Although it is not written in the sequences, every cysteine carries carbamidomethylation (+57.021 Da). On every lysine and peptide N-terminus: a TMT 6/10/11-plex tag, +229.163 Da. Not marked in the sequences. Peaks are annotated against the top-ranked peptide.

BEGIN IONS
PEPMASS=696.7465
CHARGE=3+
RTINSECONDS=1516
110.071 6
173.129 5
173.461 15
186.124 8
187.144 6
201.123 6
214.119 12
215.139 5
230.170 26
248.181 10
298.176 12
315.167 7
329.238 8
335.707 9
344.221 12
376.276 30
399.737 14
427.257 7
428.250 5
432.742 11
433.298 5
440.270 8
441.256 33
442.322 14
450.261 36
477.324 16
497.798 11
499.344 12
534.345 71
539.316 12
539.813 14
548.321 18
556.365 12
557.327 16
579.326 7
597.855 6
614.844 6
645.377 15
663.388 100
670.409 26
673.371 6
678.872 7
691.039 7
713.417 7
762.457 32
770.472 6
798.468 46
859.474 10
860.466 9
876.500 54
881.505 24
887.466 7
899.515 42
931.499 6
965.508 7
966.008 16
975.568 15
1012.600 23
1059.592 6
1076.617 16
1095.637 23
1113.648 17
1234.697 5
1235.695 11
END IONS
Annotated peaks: 376.276 is y(1) +K, 477.324 is y(2) +T, 534.345 is y(3) +G, 663.388 is y(4) +E, 762.457 is y(5) +V, 876.500 is y(6) +N, 975.568 is y(7) +V, 1076.617 is y(8) +T, 329.238 is b(1) +V, 442.322 is b(2) +L, 499.344 is b(3) +G, 556.365 is b(4) +G, 670.409 is b(5) +N, 798.468 is b(6) +Q, 899.515 is b(7) +T, 1012.600 is b(8) +L, 1113.648 is b(9) +T, 645.377 is y(4)-H2O, 859.474 is y(6)-NH3, 1059.592 is y(8)-NH3, 881.505 is b(7)-H2O, 1095.637 is b(9)-H2O, 770.472 is a(6), 173.129 is internal TV-CO, 186.124 is internal VN-CO, 187.144 is internal TL-CO, 201.123 is internal TV, 214.119 is internal VN, 215.139 is internal TL, 315.167 is internal TVN, 428.250 is internal LTVN, 230.170 is whole tag
Best hit: VLGGNQTLTVNVEGTK
Estimated probability: 90%
Not ruled out: none close
Modified residues: only the fixed ones
Calculated mass: 2087.1992 Da
Mass error: +8.8 ppm
Organism: Homo sapiens

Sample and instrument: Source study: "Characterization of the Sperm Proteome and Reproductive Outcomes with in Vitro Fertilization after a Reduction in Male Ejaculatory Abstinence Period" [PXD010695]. The sample material stems from Homo sapiens. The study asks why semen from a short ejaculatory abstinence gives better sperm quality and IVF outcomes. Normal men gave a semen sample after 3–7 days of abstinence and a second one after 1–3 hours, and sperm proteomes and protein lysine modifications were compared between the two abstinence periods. Conditions of this sample: material: sperm from semen; clinical group: normal. Protein digestion was performed with trypsin. The fragmentation method was HCD, and the measurements were made on Orbitrap Fusion.